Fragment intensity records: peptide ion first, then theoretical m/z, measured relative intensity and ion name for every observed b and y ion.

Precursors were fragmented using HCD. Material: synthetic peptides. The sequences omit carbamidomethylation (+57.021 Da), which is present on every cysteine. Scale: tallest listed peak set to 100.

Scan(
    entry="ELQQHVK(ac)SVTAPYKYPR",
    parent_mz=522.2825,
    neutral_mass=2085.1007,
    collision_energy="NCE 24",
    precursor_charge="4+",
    mzs=[243.1339, 272.1717, 412.2267, 435.2350, 447.7452, 451.2505, 453.2456, 484.2733, 498.2691, 529.9596, 547.8033, 563.3300, 572.6458, 591.3193, 615.3320, 653.0267, 676.3721, 725.9062, 726.3933, 794.4357, 823.4461, 894.4832, 995.5309],
    intensities=[7, 1, 20, 6, 5, 6, 6, 9, 21, 71, 11, 2, 100, 88, 73, 9, 27, 10, 5, 4, 12, 1, 3],
    assignment=["b(2)+", "y(2)+", "y(6)++", "y(3)+", "y(7)++", "y(11)+++", "b(7)++", "y(12)+++", "y(8)++", "y(13)+++", "y(9)++", "y(4)+", "y(14)+++", "y(10)++", "y(15)+++", "y(16)+++", "y(11)++", "y(12)++", "y(5)+", "y(13)++", "y(6)+", "y(7)+", "y(8)+"]
)

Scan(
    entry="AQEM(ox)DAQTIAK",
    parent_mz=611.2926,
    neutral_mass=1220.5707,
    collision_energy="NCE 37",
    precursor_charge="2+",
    mzs=[147.1128, 200.1030, 218.1499, 329.1456, 331.2340, 432.2816, 560.3402, 631.3774, 746.4043, 891.3513, 893.4397, 1004.4354, 1022.4823],
    intensities=[56, 100, 86, 15, 21, 49, 28, 44, 48, 5, 15, 20, 24],
    assignment=["y(1)+", "b(2)+", "y(2)+", "b(3)+", "y(3)+", "y(4)+", "y(5)+", "y(6)+", "y(7)+", "b(8)+", "y(8)+", "b(9)+", "y(9)+"]
)

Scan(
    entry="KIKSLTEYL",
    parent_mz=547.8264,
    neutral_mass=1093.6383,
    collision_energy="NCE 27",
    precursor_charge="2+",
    mzs=[132.1019, 242.1863, 295.1652, 336.2262, 370.2813, 400.7475, 424.2078, 457.3133, 482.2791, 525.2555, 570.3973, 671.4450, 725.3716, 800.4876, 853.4666, 963.5510, 966.5506],
    intensities=[37, 9, 91, 2, 9, 18, 3, 2, 43, 3, 11, 18, 2, 100, 23, 47, 15],
    assignment=["y(1)+", "b(2)+", "y(2)+", "b(6)++", "b(3)+", "b(7)++", "y(3)+", "b(4)+", "b(8)++", "y(4)+", "b(5)+", "b(6)+", "y(6)+", "b(7)+", "y(7)+", "b(8)+", "y(8)+"]
)

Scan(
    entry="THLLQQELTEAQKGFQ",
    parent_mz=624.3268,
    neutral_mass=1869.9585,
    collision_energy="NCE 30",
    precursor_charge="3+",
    mzs=[147.0764, 239.1139, 240.1343, 294.1448, 297.1739, 339.6821, 351.1663, 352.1979, 361.2032, 404.2034, 425.7245, 454.7273, 465.2820, 479.2613, 532.7904, 593.3406, 597.3117, 607.3198, 632.8303, 678.3569, 721.3992, 807.3995, 850.4418, 862.9520, 908.4472, 963.5258, 1021.5313, 1064.5735, 1150.5739, 1264.6532, 1392.7118],
    intensities=[100, 50, 8, 12, 15, 3, 4, 49, 23, 2, 40, 10, 38, 48, 20, 46, 5, 32, 3, 72, 44, 53, 98, 3, 72, 25, 15, 5, 3, 2, 4],
    assignment=["y(1)+", "b(2)+", "y(4)++", "y(2)+", "b(5)++", "y(6)++", "y(3)+", "b(3)+", "b(6)++", "y(7)++", "b(7)++", "y(8)++", "b(4)+", "y(4)+", "b(9)++", "b(5)+", "b(10)++", "y(5)+", "b(11)++", "y(6)+", "b(6)+", "y(7)+", "b(7)+", "b(15)++", "y(8)+", "b(8)+", "y(9)+", "b(9)+", "y(10)+", "b(11)+", "b(12)+"]
)

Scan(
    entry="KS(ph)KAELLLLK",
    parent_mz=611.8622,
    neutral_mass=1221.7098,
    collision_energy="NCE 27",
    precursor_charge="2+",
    mzs=[147.1128, 260.1969, 296.1006, 373.2809, 425.7253, 464.3155, 482.2674, 486.3650, 538.8094, 547.8147, 599.4490, 728.4916, 799.5287, 927.6237, 963.5275, 1076.6116, 1094.6221],
    intensities=[64, 69, 11, 22, 8, 8, 19, 11, 14, 25, 17, 22, 50, 100, 22, 19, 17],
    assignment=["y(1)+", "y(2)+", "b(2)+", "y(3)+", "b(7)++", "y(8)++", "b(8)++", "y(4)+", "b(9)++", "y(9)++", "y(5)+", "y(6)+", "y(7)+", "y(8)+", "b(8)+", "b(9)+", "y(9)+"]
)

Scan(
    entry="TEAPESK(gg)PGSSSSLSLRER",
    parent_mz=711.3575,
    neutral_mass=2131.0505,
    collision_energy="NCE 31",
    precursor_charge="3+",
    mzs=[175.1190, 231.0975, 302.1347, 589.8098, 638.3362, 759.4052, 802.9212, 867.4424, 915.9689, 951.4874, 1016.0087],
    intensities=[3, 44, 12, 2, 64, 10, 35, 20, 100, 37, 3],
    assignment=["y(1)+", "b(2)+", "b(3)+", "y(11)++", "y(12)++", "y(13)++", "y(14)++", "y(15)++", "y(16)++", "y(17)++", "y(18)++"]
)